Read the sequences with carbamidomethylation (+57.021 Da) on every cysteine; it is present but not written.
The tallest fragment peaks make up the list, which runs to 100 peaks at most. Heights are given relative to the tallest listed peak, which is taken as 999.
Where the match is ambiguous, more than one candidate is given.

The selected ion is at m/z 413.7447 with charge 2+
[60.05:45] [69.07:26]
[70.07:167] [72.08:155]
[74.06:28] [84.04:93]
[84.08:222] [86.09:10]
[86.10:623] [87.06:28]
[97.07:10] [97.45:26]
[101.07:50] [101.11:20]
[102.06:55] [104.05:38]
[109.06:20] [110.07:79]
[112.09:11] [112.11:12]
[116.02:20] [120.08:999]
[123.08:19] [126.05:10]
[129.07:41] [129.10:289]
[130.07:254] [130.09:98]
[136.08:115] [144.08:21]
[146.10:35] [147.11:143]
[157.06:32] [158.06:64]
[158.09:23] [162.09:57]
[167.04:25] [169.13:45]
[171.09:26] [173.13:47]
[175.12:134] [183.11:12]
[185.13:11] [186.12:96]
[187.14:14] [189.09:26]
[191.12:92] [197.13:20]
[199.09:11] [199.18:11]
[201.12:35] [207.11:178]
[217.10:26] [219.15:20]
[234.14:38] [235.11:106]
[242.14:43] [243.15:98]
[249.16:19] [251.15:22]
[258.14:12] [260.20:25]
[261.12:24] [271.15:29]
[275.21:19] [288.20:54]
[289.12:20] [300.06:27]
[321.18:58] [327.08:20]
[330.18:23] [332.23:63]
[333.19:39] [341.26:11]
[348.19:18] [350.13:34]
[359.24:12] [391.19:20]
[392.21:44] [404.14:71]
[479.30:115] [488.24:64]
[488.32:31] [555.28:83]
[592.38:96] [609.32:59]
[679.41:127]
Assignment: FSLFGKK
Probability: 99%
Other contenders: none close
Calculated mass: 825.4749 Da
Mass error: -0.0 ppm
Matched intensity: 55%
Bonds covered: 6 of 6
Protein's organism: Mus musculus
Neutral mass: 825.475 Da
Residues whose order the peaks leave open: none
Explained peaks: y1 at 147.11, y2 at 275.21, y3 at 332.23, y4 at 479.30, y5 at 592.38, y6 at 679.41, b2 at 235.11, b3 at 348.19, y1-H2O at 129.10, y1-NH3 at 130.09, b2-H2O at 217.10, b3-H2O at 330.18, a2 at 207.11, int SL-CO at 173.13, int SL-H2O at 183.11, int GK at 186.12, int SL at 201.12, int FGK at 333.19, immonium S at 60.05, immonium K-NH3 at 84.08, immonium L/I at 86.10, immonium K at 101.11, immonium F at 120.08

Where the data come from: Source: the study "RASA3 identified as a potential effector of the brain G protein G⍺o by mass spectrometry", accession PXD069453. Sample origin: Mus musculus. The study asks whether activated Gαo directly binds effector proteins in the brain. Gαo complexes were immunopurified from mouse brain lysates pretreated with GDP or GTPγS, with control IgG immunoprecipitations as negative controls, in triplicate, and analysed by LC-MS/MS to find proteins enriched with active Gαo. Sample conditions: material: whole brain lysate immunoprecipitate; treatment: control IgG IP; extract: gel plug in-gel tryptic digest. Digestion of the proteins employed trypsin. Fragmentation: HCD; instrument: Q Exactive Plus.